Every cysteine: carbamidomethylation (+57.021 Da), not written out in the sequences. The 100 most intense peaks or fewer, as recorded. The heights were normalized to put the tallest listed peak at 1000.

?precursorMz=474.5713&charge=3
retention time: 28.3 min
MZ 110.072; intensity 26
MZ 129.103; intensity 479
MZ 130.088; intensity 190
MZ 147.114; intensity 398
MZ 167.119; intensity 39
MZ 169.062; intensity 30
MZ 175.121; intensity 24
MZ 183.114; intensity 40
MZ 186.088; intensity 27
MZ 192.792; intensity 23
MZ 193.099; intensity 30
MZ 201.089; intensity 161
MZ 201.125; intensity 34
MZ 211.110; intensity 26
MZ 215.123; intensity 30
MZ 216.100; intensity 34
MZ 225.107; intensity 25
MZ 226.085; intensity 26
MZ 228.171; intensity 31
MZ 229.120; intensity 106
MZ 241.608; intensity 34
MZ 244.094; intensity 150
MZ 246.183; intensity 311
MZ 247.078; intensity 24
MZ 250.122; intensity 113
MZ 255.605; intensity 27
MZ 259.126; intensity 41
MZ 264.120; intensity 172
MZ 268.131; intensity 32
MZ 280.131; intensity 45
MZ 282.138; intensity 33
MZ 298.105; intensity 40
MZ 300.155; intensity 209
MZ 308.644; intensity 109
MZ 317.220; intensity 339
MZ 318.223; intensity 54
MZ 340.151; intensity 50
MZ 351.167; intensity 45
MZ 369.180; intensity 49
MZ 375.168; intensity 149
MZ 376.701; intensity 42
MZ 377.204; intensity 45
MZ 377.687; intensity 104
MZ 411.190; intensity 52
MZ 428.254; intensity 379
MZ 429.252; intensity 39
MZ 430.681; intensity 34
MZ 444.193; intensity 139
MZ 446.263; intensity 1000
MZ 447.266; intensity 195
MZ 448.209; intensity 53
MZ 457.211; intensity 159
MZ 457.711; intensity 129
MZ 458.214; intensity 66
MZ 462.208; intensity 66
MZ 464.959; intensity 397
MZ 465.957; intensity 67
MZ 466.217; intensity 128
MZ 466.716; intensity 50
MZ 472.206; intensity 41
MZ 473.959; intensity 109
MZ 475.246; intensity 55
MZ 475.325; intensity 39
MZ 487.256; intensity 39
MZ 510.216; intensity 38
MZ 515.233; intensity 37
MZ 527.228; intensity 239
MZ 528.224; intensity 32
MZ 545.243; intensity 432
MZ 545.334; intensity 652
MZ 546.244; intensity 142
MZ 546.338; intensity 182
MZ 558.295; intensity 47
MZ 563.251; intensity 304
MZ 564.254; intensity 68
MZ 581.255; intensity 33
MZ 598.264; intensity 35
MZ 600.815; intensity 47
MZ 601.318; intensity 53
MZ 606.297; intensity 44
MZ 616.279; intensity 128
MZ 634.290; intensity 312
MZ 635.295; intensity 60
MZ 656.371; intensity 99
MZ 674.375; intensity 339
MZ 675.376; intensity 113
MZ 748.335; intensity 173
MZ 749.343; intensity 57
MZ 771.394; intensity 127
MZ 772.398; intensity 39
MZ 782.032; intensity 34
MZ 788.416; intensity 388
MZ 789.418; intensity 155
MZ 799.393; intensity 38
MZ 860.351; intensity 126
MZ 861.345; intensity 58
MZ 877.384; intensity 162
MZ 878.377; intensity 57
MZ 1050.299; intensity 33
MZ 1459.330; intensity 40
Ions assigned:
m/z 129.103: y1-H2O
m/z 130.088: y1-NH3
m/z 147.114: y1
m/z 186.088: internal-AN
m/z 201.089: internal-EA
m/z 201.125: internal-EV-CO
m/z 211.110: internal-EV-H2O
m/z 215.123: y4-NH3 2+
m/z 216.100: internal-NE-CO
m/z 226.085: internal-NE-H2O
m/z 228.171: y2-H2O
m/z 229.120: internal-EV
m/z 244.094: internal-NE
m/z 246.183: y2
m/z 247.078: internal-MD
m/z 300.155: internal-VEA
m/z 308.644: b6-H2O 2+
m/z 317.220: y3
m/z 318.223: y3 13C
m/z 375.168: b3
m/z 428.254: y4-H2O
m/z 430.681: b8-NH3 2+
m/z 444.193: b4-H2O
m/z 446.263: y4
m/z 447.266: y4 13C
m/z 462.208: b4
m/z 472.206: internal-NEVE
m/z 545.243: b5-H2O
m/z 545.334: y5
m/z 546.244: b5-H2O 13C
m/z 546.338: y5 13C
m/z 563.251: b5
m/z 564.254: b5 13C
m/z 606.297: a6
m/z 616.279: b6-H2O
m/z 634.290: b6
m/z 635.295: b6 13C
m/z 656.371: y6-H2O
m/z 674.375: y6
m/z 675.376: y6 13C
m/z 748.335: b7
m/z 749.343: b7 13C
m/z 771.394: y7-NH3
m/z 772.398: y7-NH3 13C
m/z 788.416: y7
m/z 789.418: y7 13C
m/z 860.351: b8-NH3
m/z 877.384: b8
Proposed peptide: KMDSTANEVEAVK [very high, 99%]
Modified residues: none
Formula: C58H100N16O23S
Theoretical neutral mass: 1420.6868 Da
Mass error: +3.7 ppm
Bond coverage: 10 of 12
Residues the ladder does not order: K1-D3

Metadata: The sample analysed here came from Homo sapiens. Fragmented by HCD.